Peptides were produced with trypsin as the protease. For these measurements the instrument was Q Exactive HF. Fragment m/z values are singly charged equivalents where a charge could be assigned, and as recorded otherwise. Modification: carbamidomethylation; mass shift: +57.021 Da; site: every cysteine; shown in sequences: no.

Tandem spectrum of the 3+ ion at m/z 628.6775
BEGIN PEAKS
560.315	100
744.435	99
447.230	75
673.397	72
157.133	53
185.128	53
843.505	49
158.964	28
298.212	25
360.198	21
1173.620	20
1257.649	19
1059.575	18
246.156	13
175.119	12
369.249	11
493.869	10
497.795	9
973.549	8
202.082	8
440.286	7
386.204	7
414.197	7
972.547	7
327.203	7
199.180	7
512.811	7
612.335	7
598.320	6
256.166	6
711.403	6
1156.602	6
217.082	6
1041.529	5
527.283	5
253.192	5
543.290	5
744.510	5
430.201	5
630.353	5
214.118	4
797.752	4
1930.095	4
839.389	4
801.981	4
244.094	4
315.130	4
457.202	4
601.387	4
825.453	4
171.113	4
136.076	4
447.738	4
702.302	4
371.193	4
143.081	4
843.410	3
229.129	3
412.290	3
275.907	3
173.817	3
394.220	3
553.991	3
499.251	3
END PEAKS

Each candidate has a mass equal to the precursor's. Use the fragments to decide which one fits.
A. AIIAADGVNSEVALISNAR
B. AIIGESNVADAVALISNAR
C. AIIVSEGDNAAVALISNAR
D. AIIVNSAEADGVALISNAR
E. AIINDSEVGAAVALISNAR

Answer: A

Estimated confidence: confident
Annotation:
| m/z | ion |
|---|---|
| 560.315 | y5 |
| 744.435 | y7 |
| 447.230 | y4 |
| 673.397 | y6 |
| 157.133 | a2 |
| 185.128 | b2 |
| 843.505 | y8 |
| 298.212 | b3 |
| 360.198 | y3 |
| 1173.620 | y11 |
| 1059.575 | y10 |
| 246.156 | y2 |
| 175.119 | y1 |
| 369.249 | b4 |
| 973.549 | y9 13C |
| 202.082 | NS internal |
| 440.286 | b5 |
| 386.204 | ISNA internal |
| 972.547 | y9 |
| 612.335 | b7 |
| 256.166 | IAA internal |
| 711.403 | b8 |
| 1156.602 | y11-NH3 |
| 217.082 | SE internal |
| 1041.529 | b11 |
| 543.290 | y5-NH3 |
| 430.201 | y4-NH3 |
| 214.118 | VN internal |
| 244.094 | ADG internal |
| 315.130 | AADG internal |
| 825.453 | b9 |
| 171.113 | VA internal |
| 371.193 | IAAD internal |
| 143.081 | AA internal |
| 229.129 | y2-NH3 |
| 412.290 | a5 |